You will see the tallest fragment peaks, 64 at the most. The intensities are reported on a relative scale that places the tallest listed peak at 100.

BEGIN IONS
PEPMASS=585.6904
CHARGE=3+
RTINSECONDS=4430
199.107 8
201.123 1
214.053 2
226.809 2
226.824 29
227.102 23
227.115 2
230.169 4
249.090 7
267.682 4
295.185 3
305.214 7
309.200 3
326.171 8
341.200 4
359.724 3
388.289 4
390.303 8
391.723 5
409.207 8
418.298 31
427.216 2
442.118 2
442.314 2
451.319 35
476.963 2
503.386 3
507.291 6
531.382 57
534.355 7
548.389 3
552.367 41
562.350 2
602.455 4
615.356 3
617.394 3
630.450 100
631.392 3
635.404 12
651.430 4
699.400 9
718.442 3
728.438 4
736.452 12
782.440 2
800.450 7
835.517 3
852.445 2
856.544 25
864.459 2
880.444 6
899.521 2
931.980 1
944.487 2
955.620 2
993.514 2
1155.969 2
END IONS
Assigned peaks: 199.107 internal PE-CO, 201.123 internal VT, 227.102 internal PE, 249.090 internal TM(+15.99), 267.682 y2-H2O 2+, 305.214 whole tag, 326.171 internal VPE, 341.200 y3-H2O 2+, 390.303 a1, 391.723 y4-H2O 2+, 418.298 b1, 427.216 internal PEVT, 451.319 y1, 503.386 a2, 531.382 b2, 534.355 y2-H2O, 552.367 y2, 602.455 a3, 630.450 b3, 635.404 y3-CH4SO, 699.400 y3, 736.452 y4-CH4SO, 782.440 y4-H2O, 800.450 y4, 835.517 y5-CH4SO, 856.544 b5, 899.521 y5, 955.620 b6
Peptide: (+304.21)-ILVPEVTM(+15.99)TK(+304.21) [very high, 99%]
Modified residues: a TMTpro tag on the N-terminus, oxidation on M8 and a TMTpro tag on K10 | Molecular formula: C67[13C]14H141N13[15N]4O22S | Calculated monoisotopic mass: 1754.0509 Da | Mass error: -0.9 ppm | Explained intensity: 79% | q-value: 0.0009 | Protein match: PLD phosphodiesterase domain-containing protein (Bd1257, Q6MNJ6) | Order taken from the database: P4-E5

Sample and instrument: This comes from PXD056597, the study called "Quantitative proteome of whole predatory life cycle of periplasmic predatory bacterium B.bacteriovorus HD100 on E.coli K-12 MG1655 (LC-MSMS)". Material from Bdellovibrio bacteriovorus HD100 was analysed. Recorded for this sample: strain: HD100 and K-12 MG1655; material: cell pellet; genotype: wild type; medium: Ca/HEPES buffer. For digestion, trypsin was used. Mass spectrometer: Orbitrap Fusion Lumos.